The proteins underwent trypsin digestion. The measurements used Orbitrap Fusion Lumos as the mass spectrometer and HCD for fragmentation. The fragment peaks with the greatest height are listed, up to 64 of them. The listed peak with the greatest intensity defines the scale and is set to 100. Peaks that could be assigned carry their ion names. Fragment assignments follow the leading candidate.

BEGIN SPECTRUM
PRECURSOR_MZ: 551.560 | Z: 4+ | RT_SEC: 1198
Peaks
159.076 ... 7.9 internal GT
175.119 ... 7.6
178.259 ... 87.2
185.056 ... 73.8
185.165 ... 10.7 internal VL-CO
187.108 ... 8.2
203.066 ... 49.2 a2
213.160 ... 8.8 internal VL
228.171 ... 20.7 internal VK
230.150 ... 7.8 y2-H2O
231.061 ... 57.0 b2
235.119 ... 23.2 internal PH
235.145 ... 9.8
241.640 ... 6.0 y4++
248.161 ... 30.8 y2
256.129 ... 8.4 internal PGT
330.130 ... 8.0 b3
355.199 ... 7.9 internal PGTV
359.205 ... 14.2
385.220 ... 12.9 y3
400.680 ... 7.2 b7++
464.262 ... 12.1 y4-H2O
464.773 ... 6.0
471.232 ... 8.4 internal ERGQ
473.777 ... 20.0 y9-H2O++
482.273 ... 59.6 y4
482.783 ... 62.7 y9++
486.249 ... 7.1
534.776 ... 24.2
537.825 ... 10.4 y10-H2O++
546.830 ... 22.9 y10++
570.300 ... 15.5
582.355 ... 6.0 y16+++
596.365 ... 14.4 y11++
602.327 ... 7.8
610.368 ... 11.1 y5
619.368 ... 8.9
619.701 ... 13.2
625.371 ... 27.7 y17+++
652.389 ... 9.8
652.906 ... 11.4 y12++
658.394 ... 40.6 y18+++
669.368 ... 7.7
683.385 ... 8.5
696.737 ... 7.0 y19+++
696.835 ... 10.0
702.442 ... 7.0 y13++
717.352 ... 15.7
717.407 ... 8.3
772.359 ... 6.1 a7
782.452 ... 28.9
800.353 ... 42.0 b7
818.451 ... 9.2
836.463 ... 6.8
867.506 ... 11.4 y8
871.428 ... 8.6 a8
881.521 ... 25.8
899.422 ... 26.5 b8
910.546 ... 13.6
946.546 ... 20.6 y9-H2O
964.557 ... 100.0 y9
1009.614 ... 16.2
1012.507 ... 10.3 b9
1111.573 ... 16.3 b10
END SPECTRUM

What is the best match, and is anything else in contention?
1) DDVERGQVLVKPGTVKPHTK, 99%

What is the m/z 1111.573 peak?
Ion: b10. m/z: 1111.573. Corresponds to the first 10 residues (DDVERGQVLV), charge 1+.

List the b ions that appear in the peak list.
b2, b3, b7, b8, b9 and b10.